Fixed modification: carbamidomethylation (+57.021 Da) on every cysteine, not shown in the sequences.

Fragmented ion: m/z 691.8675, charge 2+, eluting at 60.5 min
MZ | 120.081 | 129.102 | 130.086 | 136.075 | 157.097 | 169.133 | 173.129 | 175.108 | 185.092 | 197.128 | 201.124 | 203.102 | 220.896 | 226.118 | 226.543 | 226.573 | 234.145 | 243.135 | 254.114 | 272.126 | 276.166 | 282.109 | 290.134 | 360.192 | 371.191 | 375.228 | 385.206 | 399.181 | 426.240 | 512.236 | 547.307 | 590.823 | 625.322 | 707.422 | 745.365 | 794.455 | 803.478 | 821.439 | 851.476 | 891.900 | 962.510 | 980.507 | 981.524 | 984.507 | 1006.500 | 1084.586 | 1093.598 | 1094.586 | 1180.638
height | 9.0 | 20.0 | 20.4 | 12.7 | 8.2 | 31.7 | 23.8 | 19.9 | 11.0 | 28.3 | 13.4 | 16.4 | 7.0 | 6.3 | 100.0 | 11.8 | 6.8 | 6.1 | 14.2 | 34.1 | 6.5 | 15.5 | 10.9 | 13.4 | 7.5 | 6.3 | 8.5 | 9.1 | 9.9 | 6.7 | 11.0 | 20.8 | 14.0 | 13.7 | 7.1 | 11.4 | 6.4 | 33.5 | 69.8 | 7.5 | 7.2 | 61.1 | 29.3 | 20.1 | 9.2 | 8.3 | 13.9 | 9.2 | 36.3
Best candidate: TTSLEGSGFKVTR (prob. 99%)
Theoretical neutral mass: 1381.7201 Da | Explained intensity: 48% | Bond coverage: 8 of 12 | From protein: Alcohol dehydrogenase iron-type/glycerol dehydrogenase GldA domain-containing protein (FOMPIDRAFT_1024639, S8FJF4) | Residues: 56-68 | Precursor neutral mass: 1381.720 Da | Specificity: one end was not made by the enzyme | Order not fixed by the main ion series: G8-K10, T12-R13
Interpreted peaks:
276.166,y2
375.228,y3
707.422,y6
794.455,y7
851.476,y8
426.240,y8++
980.507,y9
1093.598,y10
547.307,y10++
1180.638,y11
590.823,y11++
203.102,b2
290.134,b3
962.510,y9-H2O
185.092,b2-H2O
272.126,b3-H2O
385.206,b4-H2O
175.108,a2
173.129,int SL-CO
201.124,int SL
243.135,int LE
120.081,immonium F

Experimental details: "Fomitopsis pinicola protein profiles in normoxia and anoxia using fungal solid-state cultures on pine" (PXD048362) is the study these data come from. The sample was prepared from Fomitopsis pinicola. Proteolytic enzyme: trypsin. Source instrument: Orbitrap Exploris 480.